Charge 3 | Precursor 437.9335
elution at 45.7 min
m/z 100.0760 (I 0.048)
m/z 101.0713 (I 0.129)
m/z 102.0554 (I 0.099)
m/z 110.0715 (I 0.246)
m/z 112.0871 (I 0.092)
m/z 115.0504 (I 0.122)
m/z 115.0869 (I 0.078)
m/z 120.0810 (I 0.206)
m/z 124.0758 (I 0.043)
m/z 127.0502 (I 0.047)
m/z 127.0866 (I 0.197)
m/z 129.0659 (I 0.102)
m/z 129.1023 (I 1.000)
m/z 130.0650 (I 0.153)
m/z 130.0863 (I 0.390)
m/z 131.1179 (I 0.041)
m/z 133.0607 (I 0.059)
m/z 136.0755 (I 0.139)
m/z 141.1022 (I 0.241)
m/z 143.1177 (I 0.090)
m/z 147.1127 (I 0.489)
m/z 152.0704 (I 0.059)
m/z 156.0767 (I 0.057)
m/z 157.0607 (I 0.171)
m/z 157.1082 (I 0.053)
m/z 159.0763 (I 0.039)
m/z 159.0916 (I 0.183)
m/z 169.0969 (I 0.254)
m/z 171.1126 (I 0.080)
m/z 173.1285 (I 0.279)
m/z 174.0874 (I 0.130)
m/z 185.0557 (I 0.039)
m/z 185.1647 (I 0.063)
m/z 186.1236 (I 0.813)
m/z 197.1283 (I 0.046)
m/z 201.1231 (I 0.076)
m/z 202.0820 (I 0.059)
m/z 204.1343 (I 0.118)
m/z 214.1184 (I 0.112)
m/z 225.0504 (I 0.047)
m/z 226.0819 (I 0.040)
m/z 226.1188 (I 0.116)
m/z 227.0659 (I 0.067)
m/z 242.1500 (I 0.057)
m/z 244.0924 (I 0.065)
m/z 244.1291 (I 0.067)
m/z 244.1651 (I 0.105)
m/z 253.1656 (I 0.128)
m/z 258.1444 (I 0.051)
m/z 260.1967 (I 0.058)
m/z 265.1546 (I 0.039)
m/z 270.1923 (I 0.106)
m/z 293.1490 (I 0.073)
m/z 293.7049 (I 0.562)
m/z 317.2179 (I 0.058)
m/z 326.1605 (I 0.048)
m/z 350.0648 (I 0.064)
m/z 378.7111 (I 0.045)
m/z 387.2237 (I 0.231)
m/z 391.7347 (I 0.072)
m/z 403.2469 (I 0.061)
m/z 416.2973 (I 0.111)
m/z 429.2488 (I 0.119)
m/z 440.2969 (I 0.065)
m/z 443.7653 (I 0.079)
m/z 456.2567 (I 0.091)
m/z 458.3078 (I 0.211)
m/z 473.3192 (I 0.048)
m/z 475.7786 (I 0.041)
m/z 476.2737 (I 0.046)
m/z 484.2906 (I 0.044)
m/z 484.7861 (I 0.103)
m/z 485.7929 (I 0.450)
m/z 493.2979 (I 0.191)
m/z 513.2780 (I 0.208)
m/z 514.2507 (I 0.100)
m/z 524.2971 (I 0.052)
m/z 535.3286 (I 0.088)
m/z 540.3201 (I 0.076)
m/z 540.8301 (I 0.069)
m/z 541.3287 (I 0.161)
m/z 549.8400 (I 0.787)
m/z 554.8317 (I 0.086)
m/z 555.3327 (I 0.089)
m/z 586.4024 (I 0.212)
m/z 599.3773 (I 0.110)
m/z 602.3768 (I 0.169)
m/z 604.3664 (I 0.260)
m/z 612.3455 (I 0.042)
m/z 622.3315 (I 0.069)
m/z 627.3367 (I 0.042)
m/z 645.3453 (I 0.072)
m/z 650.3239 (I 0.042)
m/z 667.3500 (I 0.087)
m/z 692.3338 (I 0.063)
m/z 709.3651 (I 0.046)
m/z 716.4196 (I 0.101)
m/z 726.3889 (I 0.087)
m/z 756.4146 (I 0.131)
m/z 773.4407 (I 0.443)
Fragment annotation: 129.1023 is y1-H2O, 186.1236 is a2, 549.8400 is y9++, 293.7049 is y5++, 147.1127 is y1, 130.0863 is y1-NH3, 586.4024 is y5, 513.2780 is int(LQRD), 493.2979 is y8++, 541.3287 is y9-NH3++, 101.0713 is imm(Q), 204.1343 is y2, 214.1184 is b2, 599.3773 is y10++, 484.7861 is y8-NH3++, 112.0871 is imm(R-NH3), 555.3327 is b9++ 13C, 726.3889 is b6, 554.8317 is b9++, 540.8301 is y9-H2O++, 440.2969 is int(LRIG), 317.2179 is y3, 473.3192 is y4, 709.3651 is b6-NH3, 484.2906 is y8-H2O++
Top candidate: NVLQRDLRIGK
Match confidence: 0.99
Elemental formula: C56H102N20O16 | Calculated monoisotopic mass: 1310.7783 Da | Precursor error: +0.3 ppm | Cleavages seen: 8 of 10 | Protein match: Ras GTPase-activating protein 2 (Rasa2, P58069) | Position in protein: 109-119 | Neutral mass: 1310.779 Da | Stretches of unproven order: Q4-D6
Probable co-eluting peptide: NSSDKDQSLGNWRIK (4+, m/z 437.72): 202.0820 is b2, 260.1967 is y2, 416.2973 is y3, 602.3768 is y4, 716.4196 is y5, 773.4407 is y6

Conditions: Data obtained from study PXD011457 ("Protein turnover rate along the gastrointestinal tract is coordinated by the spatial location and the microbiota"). Biological source: Mus musculus. Recorded for this sample: fraction: SAX fraction pH 11. Peptides were generated by digestion with trypsin. Ions fragmented via HCD.